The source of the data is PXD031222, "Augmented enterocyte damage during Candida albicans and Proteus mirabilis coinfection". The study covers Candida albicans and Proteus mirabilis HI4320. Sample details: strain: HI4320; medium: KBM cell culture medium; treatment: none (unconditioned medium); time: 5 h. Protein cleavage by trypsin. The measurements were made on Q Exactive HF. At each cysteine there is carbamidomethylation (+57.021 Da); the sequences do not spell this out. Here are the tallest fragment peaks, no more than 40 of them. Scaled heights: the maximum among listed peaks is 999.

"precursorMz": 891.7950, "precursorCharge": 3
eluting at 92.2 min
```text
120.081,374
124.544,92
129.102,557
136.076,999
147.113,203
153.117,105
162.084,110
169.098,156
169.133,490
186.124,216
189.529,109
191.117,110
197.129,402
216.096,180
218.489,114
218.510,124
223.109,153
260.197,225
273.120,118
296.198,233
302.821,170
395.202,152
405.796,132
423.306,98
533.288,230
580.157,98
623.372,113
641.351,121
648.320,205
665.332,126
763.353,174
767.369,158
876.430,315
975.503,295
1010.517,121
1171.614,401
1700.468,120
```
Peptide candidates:
1. AAYSSGKPAIGVGAGNTPVVIDDSADIK - probable, 90%
Calculated monoisotopic mass: 2672.3657 Da
Precursor mass error: -1.0 ppm
Explained intensity: 50%
Bonds covered: 9 of 27
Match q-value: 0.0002
Protein: Aldehyde-alcohol dehydrogenase (adhE, B4EXR9)
Position in protein: 201-228
Protein's organism: Proteus mirabilis
Explained peaks:
- 129.102: y1-H2O
- 136.076: Y immonium
- 147.113: y1
- 260.197: y2
- 273.120: internal GNT
- 296.198: internal PVV
- 533.288: y5
- 648.320: y6
- 665.332: b7
- 763.353: y7
- 876.430: y8
- 975.503: y9
- 1171.614: y11